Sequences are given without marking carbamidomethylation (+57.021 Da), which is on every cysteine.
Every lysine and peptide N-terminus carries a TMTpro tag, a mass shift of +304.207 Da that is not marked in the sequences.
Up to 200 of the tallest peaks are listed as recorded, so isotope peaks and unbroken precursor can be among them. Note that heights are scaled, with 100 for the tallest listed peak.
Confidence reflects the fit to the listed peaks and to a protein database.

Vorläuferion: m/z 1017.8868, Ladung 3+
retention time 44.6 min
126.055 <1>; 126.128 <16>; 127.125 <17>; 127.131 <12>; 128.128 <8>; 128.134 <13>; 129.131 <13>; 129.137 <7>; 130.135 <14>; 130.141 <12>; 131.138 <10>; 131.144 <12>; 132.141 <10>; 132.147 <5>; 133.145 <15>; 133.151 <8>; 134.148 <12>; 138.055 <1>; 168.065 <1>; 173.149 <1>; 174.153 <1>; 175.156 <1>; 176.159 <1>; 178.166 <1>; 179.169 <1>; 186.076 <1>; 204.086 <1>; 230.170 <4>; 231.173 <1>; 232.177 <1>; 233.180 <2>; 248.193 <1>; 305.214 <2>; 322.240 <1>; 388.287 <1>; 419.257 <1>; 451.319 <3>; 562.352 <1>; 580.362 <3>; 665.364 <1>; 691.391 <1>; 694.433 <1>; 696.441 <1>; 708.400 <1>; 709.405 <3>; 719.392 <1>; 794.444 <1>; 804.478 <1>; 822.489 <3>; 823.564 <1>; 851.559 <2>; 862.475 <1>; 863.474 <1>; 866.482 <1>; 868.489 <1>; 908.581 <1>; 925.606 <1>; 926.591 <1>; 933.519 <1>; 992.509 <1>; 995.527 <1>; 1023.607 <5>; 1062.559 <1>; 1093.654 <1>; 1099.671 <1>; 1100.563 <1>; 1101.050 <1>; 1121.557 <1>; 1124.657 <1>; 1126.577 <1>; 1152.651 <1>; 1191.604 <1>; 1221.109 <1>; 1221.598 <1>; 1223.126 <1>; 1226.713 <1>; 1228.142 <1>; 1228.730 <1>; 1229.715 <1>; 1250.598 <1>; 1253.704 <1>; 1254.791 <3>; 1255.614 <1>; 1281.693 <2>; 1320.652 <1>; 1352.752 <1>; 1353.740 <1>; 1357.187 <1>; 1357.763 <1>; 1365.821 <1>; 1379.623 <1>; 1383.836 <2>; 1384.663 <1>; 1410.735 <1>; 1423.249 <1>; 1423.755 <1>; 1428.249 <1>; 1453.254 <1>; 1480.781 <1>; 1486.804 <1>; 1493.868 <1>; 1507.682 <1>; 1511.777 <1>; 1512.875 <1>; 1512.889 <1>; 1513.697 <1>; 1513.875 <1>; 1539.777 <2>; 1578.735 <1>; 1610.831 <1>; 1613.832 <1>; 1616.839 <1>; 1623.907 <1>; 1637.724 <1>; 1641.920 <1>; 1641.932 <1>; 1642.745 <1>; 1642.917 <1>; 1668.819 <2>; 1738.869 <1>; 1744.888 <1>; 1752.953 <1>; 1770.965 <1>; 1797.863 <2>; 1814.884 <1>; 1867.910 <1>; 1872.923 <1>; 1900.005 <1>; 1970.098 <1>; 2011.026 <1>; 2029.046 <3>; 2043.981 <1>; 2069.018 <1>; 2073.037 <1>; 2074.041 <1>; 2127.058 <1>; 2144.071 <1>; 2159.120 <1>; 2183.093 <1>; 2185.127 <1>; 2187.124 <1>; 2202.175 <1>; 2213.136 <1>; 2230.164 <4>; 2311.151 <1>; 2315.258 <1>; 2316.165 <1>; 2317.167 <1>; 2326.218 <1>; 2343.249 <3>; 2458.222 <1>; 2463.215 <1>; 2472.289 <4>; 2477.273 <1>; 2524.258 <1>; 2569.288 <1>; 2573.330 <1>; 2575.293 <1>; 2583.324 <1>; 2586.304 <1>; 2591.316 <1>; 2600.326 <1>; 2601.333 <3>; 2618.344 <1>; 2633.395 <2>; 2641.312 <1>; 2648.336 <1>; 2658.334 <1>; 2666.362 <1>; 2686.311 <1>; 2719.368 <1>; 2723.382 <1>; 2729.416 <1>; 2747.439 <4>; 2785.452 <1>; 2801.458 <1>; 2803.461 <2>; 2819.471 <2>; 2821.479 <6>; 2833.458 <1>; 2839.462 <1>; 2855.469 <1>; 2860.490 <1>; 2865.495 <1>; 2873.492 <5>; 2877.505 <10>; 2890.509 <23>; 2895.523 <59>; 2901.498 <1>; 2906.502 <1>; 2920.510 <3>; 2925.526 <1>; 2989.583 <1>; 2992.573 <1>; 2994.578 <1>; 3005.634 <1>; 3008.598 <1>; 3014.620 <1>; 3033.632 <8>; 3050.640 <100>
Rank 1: NKGDEEEEEEKLEEK (99%)
Mods: only the fixed ones; Calculated mass: 3050.6402 Da; Matched intensity: 49%; Bond coverage: 14 of 14; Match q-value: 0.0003; Protein match: Calnexin (Canx, P35565)
Assigned peaks: [(451.319, "y1"), (580.362, "y2"), (709.405, "y3"), (822.489, "y4"), (1254.791, "y5"), (1383.836, "y6"), (1512.875, "y7"), (1641.920, "y8"), (1770.965, "y9"), (1900.005, "y10"), (2029.046, "y11"), (2144.071, "y12"), (1101.050, "y13²⁺"), (2633.395, "y14"), (419.257, "b1"), (851.559, "b2"), (908.581, "b3"), (1023.607, "b4"), (1152.651, "b5"), (1281.693, "b6"), (1410.735, "b7"), (1539.777, "b8"), (1668.819, "b9"), (1797.863, "b10"), (2230.164, "b11"), (2343.249, "b12"), (2472.289, "b13"), (2601.333, "b14"), (562.352, "y2-H2O"), (691.391, "y3-H2O"), (804.478, "y4-H2O"), (1365.821, "y6-H2O"), (1623.907, "y8-H2O"), (1752.953, "y9-H2O"), (2011.026, "y11-H2O"), (2127.058, "y12-NH3"), (2183.093, "y13-H2O"), (2213.136, "b11-NH3"), (2326.218, "b12-NH3"), (1228.142, "b13-NH3²⁺"), (2583.324, "b14-H2O"), (823.564, "a2"), (1124.657, "a5"), (1253.704, "a6"), (1511.777, "a8"), (2202.175, "a11"), (2315.258, "a12"), (2573.330, "a14"), (305.214, "whole tag"), (126.128, "tag reporter"), (127.125, "tag reporter"), (127.131, "tag reporter"), (128.128, "tag reporter"), (128.134, "tag reporter"), (129.131, "tag reporter"), (129.137, "tag reporter"), (130.135, "tag reporter"), (130.141, "tag reporter"), (131.138, "tag reporter"), (131.144, "tag reporter"), (132.141, "tag reporter"), (132.147, "tag reporter"), (133.145, "tag reporter"), (133.151, "tag reporter"), (134.148, "tag reporter"), (1513.875, "y7 M+1"), (1642.917, "y8 M+1")]

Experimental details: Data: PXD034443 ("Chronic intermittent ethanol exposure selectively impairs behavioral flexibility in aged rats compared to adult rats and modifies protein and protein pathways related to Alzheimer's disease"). Source species: Rattus norvegicus. Sample details: material: hippocampus; time: young adult (8 weeks old at start); tmt mix: ethanol gavage and water gavage rats; fraction: 15. Cleavage enzyme: trypsin. MS instrument: Q Exactive HF.